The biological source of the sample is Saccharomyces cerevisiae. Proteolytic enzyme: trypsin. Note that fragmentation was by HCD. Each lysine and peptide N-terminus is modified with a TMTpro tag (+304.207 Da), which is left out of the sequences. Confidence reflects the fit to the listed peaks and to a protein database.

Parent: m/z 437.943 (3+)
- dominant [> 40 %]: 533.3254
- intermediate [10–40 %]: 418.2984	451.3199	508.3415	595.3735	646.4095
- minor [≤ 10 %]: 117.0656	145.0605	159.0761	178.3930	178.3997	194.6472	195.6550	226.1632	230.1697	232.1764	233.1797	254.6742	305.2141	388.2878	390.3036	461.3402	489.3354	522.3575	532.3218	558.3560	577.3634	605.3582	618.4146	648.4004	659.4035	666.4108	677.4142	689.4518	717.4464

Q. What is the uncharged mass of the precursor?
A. Applying (m/z − 1.00728) × 3 yields 1310.807 Da.

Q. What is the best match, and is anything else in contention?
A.
#1 IDLASGK, 98%

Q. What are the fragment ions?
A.
117.0656: internal SG-CO
145.0605: internal SG
159.0761: internal AS
226.1632: y1++
254.6742: y2++
305.2141: cleaved tag
390.3036: a1
418.2984: b1
451.3199: y1
508.3415: y2
533.3254: b2
577.3634: y3-H2O
595.3735: y3
618.4146: a3
646.4095: b3
648.4004: y4-H2O
666.4108: y4
689.4518: a4
717.4464: b4

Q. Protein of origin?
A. Small ribosomal subunit protein eS4B (RPS4B, P0CX36), residues 162 to 168.